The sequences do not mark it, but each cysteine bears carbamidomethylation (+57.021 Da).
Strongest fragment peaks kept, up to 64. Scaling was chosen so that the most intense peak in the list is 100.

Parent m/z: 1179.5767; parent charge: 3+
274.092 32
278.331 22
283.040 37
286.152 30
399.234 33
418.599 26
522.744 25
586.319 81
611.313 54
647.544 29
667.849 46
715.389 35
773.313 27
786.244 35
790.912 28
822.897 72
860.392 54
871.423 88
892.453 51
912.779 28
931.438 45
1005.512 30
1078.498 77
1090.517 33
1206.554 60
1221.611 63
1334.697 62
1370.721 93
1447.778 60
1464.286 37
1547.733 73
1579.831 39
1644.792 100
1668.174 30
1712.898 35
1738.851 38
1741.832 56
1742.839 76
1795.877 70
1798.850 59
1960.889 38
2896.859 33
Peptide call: ERLPPPSDDTLILMCGPPPMIQFACNPNLDK
Confidence in the match: high, 99%
Monoisotopic mass: 3535.6972 Da | Precursor error: +3.1 ppm | Bonds covered: 15 of 30 | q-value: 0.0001 | From protein: NADH-cytochrome b5 reductase (CYB5R3, A0A671XFI9) | Residues: 281-311 | Protein's organism: Sparus aurata | Neutral mass: 3535.708 Da | Order not shown by the fragments: E1-R2, P4-D8, D9-L11, M14-C15, P19-I21, C25-N26, P27-K31
Fragment assignments: y5 = 586.319, y7 = 860.392, y8 = 931.438, y9 = 1078.498, y10 = 1206.554, y13 = 1547.733, y14 = 1644.792, y14(2+) = 822.897, y15 = 1741.832, y15(2+) = 871.423, y16 = 1798.850, b2 = 286.152, b3 = 399.234, b8 = 892.453, b11 = 1221.611, b11(2+) = 611.313, b12 = 1334.697, b12(2+) = 667.849, b13 = 1447.778, b15 = 1738.851, b16 = 1795.877, b10-H2O = 1090.517, b13-H2O(2+) = 715.389, y15 iso1 = 1742.839

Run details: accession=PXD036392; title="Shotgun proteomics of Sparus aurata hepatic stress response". Sample source (organism): Sparus aurata. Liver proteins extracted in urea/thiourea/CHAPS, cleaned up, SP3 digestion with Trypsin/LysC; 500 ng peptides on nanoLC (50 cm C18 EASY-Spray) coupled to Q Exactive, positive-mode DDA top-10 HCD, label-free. The digestion used trypsin. The instrument was Q Exactive.